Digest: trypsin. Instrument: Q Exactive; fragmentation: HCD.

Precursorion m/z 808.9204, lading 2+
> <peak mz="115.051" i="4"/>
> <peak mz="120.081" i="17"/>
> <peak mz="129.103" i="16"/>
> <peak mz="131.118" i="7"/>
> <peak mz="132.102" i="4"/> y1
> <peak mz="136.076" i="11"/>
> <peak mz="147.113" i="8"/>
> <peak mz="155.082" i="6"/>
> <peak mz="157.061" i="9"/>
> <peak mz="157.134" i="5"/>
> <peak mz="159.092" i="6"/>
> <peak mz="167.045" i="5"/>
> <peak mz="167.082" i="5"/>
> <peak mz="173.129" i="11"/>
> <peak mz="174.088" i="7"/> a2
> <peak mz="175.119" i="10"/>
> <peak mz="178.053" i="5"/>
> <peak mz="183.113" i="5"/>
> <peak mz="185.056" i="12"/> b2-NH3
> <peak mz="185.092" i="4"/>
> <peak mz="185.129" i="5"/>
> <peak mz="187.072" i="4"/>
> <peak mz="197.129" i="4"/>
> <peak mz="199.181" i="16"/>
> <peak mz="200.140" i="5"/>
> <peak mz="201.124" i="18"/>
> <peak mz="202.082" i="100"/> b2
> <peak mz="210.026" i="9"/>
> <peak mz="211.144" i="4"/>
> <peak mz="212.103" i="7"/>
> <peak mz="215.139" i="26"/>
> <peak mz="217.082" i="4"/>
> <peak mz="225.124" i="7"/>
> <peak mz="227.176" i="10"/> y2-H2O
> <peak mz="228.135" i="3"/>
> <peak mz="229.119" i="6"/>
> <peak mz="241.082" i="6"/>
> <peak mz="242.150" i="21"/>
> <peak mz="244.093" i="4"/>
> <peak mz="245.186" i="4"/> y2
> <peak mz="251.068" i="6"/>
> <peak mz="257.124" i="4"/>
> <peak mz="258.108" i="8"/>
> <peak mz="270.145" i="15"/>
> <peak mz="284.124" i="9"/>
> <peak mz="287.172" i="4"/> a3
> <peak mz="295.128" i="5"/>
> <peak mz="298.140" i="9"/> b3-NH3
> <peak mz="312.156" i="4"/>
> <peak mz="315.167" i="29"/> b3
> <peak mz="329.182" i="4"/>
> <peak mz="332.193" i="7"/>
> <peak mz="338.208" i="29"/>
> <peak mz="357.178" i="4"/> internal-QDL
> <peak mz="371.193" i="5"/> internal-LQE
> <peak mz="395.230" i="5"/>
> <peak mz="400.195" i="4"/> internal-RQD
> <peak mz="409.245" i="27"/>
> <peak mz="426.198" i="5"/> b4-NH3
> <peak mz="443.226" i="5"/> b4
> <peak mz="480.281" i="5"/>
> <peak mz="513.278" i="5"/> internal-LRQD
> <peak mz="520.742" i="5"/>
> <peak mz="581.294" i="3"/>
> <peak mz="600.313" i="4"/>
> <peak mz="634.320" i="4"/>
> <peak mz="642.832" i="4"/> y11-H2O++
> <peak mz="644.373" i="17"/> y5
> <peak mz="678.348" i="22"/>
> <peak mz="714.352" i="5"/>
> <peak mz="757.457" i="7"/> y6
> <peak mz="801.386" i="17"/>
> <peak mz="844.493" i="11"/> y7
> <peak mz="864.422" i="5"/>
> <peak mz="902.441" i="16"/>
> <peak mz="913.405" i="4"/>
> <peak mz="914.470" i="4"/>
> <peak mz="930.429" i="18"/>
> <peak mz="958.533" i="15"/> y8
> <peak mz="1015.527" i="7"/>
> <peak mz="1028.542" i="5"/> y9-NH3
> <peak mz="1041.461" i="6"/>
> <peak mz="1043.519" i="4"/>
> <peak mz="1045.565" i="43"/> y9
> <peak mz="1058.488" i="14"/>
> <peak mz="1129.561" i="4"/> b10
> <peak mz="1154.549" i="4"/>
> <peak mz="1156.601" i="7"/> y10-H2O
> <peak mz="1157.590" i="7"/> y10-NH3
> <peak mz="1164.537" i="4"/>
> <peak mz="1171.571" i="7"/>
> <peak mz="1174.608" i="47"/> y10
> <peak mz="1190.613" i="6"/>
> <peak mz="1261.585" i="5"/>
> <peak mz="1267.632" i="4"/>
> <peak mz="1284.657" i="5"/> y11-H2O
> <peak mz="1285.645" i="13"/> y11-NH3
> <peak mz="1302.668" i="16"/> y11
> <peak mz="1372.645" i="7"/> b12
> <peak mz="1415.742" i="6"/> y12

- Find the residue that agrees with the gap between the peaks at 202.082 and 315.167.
  The match is leucine or isoleucine (L/I): gap 113.085, residue mass 113.084.

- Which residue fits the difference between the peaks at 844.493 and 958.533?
  Measured gap 114.040 versus residue mass 114.043: a match to asparagine (N).

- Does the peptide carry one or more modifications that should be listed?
  None.

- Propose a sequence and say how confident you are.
  SNLQESNSLRQDLL
How sure: very high

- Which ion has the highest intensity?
  The ion b2 gives the peak at m/z 202.082; it corresponds to the first 2 residues (SN), charge 1+.